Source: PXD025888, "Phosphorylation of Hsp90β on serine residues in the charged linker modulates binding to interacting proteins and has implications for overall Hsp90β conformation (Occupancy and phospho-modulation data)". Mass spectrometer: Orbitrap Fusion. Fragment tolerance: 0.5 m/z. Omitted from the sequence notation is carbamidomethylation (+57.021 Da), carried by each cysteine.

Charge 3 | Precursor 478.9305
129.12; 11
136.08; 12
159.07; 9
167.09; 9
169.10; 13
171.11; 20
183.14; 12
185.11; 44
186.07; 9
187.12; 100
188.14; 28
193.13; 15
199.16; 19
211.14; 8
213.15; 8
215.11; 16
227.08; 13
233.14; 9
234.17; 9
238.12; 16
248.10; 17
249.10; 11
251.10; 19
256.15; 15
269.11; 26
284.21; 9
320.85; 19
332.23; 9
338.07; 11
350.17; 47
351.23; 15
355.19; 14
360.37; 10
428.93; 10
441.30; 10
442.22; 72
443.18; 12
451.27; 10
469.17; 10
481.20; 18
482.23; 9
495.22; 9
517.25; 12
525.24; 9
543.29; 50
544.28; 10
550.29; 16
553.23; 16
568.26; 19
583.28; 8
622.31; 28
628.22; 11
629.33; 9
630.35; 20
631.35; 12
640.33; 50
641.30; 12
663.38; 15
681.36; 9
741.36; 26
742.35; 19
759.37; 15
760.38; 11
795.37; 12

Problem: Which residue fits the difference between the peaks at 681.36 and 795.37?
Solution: That is a gap of 114.01, so it matches asparagine (N) (residue mass 114.04).

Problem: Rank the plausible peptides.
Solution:
1. VLHMSLNPTSVAR(+10) [0.99]

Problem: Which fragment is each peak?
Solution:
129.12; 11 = none
136.08; 12 = none
159.07; 9 = none
167.09; 9 = y1-H2O
169.10; 13 = none
171.11; 20 = none
183.14; 12 = none
185.11; 44 = y1
186.07; 9 = none
187.12; 100 = none
188.14; 28 = none
193.13; 15 = none
199.16; 19 = none
211.14; 8 = none
213.15; 8 = b2
215.11; 16 = none
227.08; 13 = none
233.14; 9 = none
234.17; 9 = none
238.12; 16 = y2-H2O
248.10; 17 = none
249.10; 11 = none
251.10; 19 = none
256.15; 15 = y2
269.11; 26 = none
284.21; 9 = none
320.85; 19 = y6++
332.23; 9 = b3-H2O or b6-H2O++
338.07; 11 = none
350.17; 47 = b3
351.23; 15 = b3 isotope
355.19; 14 = y3
360.37; 10 = none
428.93; 10 = none
441.30; 10 = none
442.22; 72 = y4
443.18; 12 = y4 isotope
451.27; 10 = none
469.17; 10 = none
481.20; 18 = b4
482.23; 9 = none
495.22; 9 = none
517.25; 12 = none
525.24; 9 = y5-H2O
543.29; 50 = y5
544.28; 10 = y5 isotope
550.29; 16 = b5-H2O
553.23; 16 = none
568.26; 19 = b5
583.28; 8 = none
622.31; 28 = none
628.22; 11 = none
629.33; 9 = none
630.35; 20 = none
631.35; 12 = none
640.33; 50 = y6
641.30; 12 = y6 isotope
663.38; 15 = b6-H2O
681.36; 9 = b6
741.36; 26 = none
742.35; 19 = none
759.37; 15 = none
760.38; 11 = none
795.37; 12 = b7

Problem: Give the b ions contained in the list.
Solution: b2, b3, b4, b5, b6 and b7.